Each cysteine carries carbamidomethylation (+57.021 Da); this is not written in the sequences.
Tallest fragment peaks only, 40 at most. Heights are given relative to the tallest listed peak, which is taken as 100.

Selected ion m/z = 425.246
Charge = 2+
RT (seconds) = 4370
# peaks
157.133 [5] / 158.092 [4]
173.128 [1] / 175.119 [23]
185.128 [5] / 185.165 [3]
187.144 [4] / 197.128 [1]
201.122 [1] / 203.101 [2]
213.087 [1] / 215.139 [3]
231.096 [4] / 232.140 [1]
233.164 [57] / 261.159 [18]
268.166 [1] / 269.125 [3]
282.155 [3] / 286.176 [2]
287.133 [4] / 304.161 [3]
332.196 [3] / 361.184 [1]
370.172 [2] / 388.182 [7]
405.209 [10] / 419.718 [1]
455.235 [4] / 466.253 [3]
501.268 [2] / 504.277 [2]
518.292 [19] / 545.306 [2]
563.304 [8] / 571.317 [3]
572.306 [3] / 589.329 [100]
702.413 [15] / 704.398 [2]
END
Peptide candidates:
  FLALTER (99%)
Formula: C39H64N10O11 | Theoretical neutral mass: 848.4756 Da | Bonds covered: 6 of 6 | Protein match: Heme exporter protein C (ccmC, Q5LR17) | Precursor neutral mass: 848.477 Da | Residues the ladder does not order: none
Fragment assignments: LA-CO internal = 157.133; y1-NH3 = 158.092; y1 = 175.119; LA internal = 185.128; LT-CO internal = 187.144; LT-H2O internal = 197.128; TE-CO internal = 203.101; TE-H2O internal = 213.087; LT internal = 215.139; TE internal = 231.096; a2 = 233.164; b2 = 261.159; ALT-H2O internal = 268.166; ALT internal = 286.176; y2-NH3 = 287.133; y2 = 304.161; b3 = 332.196; y3-NH3 = 388.182; y3 = 405.209; y4-NH3 = 501.268; y4 = 518.292; y5-H2O = 571.317; y5-NH3 = 572.306; y5 = 589.329; y6 = 702.413

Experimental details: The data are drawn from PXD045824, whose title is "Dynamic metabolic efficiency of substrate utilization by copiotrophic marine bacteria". Organisms in this study: Alteromonas macleodii and Ruegeria pomeroyi DSS-3. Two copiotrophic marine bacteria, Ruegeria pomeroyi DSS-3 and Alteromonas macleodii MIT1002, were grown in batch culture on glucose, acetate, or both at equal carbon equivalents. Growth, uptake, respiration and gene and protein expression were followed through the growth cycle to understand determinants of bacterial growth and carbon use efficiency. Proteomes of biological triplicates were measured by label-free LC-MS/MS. Sample conditions: strain: DSS-3; material: cells; medium: acetate. The protease used was trypsin. Analysis was carried out on Orbitrap Fusion.